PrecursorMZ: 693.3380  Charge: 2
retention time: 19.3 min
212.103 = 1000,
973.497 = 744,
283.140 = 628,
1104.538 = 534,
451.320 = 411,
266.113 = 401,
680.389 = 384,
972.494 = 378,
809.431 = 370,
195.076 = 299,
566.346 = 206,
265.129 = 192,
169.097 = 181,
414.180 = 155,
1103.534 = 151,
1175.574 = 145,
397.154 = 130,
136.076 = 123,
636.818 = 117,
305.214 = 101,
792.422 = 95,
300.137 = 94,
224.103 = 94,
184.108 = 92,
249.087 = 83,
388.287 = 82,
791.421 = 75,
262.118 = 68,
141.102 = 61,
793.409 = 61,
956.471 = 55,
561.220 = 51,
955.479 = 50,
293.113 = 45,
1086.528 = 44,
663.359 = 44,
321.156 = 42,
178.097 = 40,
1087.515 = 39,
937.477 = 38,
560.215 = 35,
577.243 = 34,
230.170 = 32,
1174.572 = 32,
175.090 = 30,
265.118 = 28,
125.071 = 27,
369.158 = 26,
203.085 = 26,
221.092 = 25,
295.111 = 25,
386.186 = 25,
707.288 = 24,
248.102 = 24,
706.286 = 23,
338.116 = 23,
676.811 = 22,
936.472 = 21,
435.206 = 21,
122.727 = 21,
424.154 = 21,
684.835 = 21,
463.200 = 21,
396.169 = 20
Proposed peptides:
  NPAMYENDK[TMTpro]	very strong, 99%
Modified residues: a TMTpro tag on K9; Matched intensity: 69%; Bonds covered: 7 of 8; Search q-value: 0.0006; Protein's organism: Mus musculus; Precursor neutral mass: 1384.661 Da; Residues the ladder does not order: N1-P2
Identified fragments: 212.103 b2, 283.140 b3, 451.320 y1, 266.113 b3-NH3, 680.389 y3, 972.494 y5, 809.431 y4, 195.076 b2-NH3, 566.346 y2, 265.129 b3-H2O, 169.097 int PA, 414.180 b4, 1103.534 y6, 397.154 b4-NH3, 136.076 immonium Y, 305.214 cleaved tag, 300.137 int PAM, 184.108 a2, 791.421 y4-H2O, 141.102 int PA-CO, 293.113 int YE, 663.359 y3-NH3, 560.215 b5-NH3, 577.243 b5, 1174.572 y7, 175.090 int AM-CO, 265.118 int YE-CO, 203.085 int AM, 295.111 int MY, 386.186 a4, 706.286 b6, 424.154 int MYE, 463.200 int PAMY, 396.169 b4-H2O

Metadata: Organism(s): Mus musculus. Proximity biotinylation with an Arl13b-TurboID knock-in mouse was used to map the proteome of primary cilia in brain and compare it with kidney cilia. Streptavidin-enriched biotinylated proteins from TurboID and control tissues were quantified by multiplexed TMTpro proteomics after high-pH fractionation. Conditions of this sample: extract: streptavidin-enriched biotinylated proteins; fraction: fraction 1. Proteolysis: trypsin. The experiment used HCD for fragmentation.